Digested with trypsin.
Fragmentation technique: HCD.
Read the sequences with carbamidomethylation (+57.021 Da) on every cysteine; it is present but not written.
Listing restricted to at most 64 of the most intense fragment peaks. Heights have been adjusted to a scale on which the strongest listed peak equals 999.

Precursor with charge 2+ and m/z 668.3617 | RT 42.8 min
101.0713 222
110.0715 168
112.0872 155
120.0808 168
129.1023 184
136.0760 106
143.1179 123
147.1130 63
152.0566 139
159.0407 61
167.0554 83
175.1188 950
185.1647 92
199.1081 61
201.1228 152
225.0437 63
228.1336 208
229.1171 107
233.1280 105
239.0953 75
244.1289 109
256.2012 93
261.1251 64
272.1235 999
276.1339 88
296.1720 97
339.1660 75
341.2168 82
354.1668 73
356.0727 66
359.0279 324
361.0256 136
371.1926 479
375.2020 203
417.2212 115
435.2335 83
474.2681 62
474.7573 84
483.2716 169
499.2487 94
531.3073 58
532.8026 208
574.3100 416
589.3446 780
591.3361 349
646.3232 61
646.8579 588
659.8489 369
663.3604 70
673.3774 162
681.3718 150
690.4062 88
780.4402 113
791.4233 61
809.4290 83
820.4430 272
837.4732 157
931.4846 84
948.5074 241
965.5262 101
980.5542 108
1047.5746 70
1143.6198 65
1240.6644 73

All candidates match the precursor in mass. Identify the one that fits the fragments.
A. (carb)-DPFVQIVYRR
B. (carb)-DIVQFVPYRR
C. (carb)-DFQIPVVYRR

(carb)-DIVQFVPYRR, choice B.

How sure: secure, 99%
Fragment ions:
ion	m/z
imm Q	101.0713
imm R-NH3	112.0872
imm F	120.0808
imm Y	136.0760
b1	159.0407
y1	175.1188
int. VQ	228.1336
int. PY-CO	233.1280
a2	244.1289
int. PY	261.1251
b2	272.1235
int. QF	276.1339
int. IVQ	341.2168
b3	371.1926
int. VQF	375.2020
int. PYR	417.2212
int. VQFV	474.2681
y7-NH3++	474.7573
y7++	483.2716
b4	499.2487
y8++	532.8026
y4-NH3	574.3100
y9++	589.3446
y4	591.3361
b5	646.3232
parent-NH3++	659.8489
y5-NH3	673.3774
y5	690.4062
y6-NH3	820.4430
y6	837.4732
y7-NH3	948.5074
y7	965.5262
y8-NH3	1047.5746